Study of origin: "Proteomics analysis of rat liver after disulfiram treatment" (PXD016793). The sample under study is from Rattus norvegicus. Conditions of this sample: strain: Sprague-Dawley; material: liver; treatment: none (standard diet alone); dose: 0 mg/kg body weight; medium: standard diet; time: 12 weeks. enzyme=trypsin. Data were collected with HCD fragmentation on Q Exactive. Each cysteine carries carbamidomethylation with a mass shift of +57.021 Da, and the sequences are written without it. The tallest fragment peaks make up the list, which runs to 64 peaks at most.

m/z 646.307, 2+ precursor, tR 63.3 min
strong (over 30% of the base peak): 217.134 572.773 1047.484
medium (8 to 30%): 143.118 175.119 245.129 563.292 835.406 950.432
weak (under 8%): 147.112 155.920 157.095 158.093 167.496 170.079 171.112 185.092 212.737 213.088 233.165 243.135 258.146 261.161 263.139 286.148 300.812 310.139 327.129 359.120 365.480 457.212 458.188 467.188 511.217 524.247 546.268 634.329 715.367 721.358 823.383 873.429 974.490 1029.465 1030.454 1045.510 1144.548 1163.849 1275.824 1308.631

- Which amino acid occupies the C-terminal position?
  That is arginine (R).

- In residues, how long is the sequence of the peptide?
  Residue count: 12.

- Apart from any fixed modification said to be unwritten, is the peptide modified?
  Nope.

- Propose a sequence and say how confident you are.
  FPPDNSAPYGAR
Assignment confidence: 99%

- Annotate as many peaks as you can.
  158.093: y1-17 | 175.119: y1 | 185.092: internal PD-28 | 213.088: internal PD | 217.134: a2 | 245.129: b2 | 286.148: y3-17 | 310.139: internal PPD | 327.129: internal PDN | 457.212: b4 | 511.217: internal PPDNS | 524.247: y10^2+ | 546.268: y5-17 | 563.292: y5 | 572.773: y11^2+ | 634.329: y6 | 721.358: y7 | 835.406: y8 | 950.432: y9 | 1029.465: y10-18 | 1030.454: y10-17 | 1047.484: y10 | 1144.548: y11